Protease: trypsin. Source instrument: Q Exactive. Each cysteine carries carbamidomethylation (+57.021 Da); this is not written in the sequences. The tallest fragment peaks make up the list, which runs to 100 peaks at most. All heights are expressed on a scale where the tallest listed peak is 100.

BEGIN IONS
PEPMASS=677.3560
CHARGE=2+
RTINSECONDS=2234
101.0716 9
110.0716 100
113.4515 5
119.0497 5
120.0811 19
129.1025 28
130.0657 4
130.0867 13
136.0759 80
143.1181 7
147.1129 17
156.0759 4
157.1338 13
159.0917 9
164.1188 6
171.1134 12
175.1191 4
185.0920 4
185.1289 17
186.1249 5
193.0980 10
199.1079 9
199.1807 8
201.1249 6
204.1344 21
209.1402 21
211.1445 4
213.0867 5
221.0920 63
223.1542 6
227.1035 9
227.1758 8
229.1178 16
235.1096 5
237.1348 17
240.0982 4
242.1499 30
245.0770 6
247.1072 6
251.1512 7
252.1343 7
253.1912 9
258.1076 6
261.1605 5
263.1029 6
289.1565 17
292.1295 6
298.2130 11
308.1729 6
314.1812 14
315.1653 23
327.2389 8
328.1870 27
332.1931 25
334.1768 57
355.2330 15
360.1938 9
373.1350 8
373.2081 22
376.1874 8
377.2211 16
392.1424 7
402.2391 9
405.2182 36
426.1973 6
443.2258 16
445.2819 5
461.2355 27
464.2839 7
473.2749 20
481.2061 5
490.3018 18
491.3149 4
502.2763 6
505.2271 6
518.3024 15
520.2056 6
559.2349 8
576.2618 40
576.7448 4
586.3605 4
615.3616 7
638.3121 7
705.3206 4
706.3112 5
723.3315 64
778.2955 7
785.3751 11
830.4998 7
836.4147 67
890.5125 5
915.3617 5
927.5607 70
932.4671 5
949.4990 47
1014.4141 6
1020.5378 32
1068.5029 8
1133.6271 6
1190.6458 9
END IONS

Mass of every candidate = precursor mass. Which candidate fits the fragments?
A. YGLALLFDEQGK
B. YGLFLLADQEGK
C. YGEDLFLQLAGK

Answer: A (YGLALLFDEQGK). Matched b and y ions per candidate: 15 for A, 9 for B and 6 for C.

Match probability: 0.99
Interpreted peaks:
- immonium Q, 101.0716
- immonium F, 120.0811
- y1-H2O+, 129.1025
- y1-NH3+, 130.0867
- immonium Y, 136.0759
- internal-GL-CO, 143.1181
- y1+, 147.1129
- internal-LA-CO, 157.1338
- internal-GL, 171.1134
- internal-LA, 185.1289
- y2-H2O+, 186.1249
- a2+, 193.0980
- internal-LL-CO, 199.1807
- y2+, 204.1344
- b2+, 221.0920
- internal-LL, 227.1758
- internal-FD-CO, 235.1096
- internal-EQ-H2O, 240.0982
- internal-GLA, 242.1499
- internal-DE, 245.0770
- internal-EQ, 258.1076
- internal-LF, 261.1605
- internal-FD, 263.1029
- internal-LAL, 298.2130
- y3-H2O+, 314.1812
- y3-NH3+, 315.1653
- y3+, 332.1931
- b3+, 334.1768
- internal-GLAL, 355.2330
- internal-DEQ, 373.1350
- internal-LFD, 376.1874
- a4+, 377.2211
- internal-FDE, 392.1424
- b4+, 405.2182
- y4-H2O+, 443.2258
- internal-ALLF, 445.2819
- y4+, 461.2355
- a5+, 490.3018
- internal-LFDE, 505.2271
- b5+, 518.3024
- internal-FDEQ, 520.2056
- y5-NH3+, 559.2349
- y5+, 576.2618
- y6-H2O+, 705.3206
- y6-NH3+, 706.3112
- y6+, 723.3315
- y7+, 836.4147
- y8-NH3+, 932.4671
- y8+, 949.4990
- y9+, 1020.5378
- y10+, 1133.6271
- y11+, 1190.6458
Probably mixed in: HVEDHCHVHPDADGYRPPVATPPGIHIPEK (5+), giving b2+ 237.1348, y3+ 373.2081, b4+ 481.2061, b6+ 778.2955, y8+ 890.5125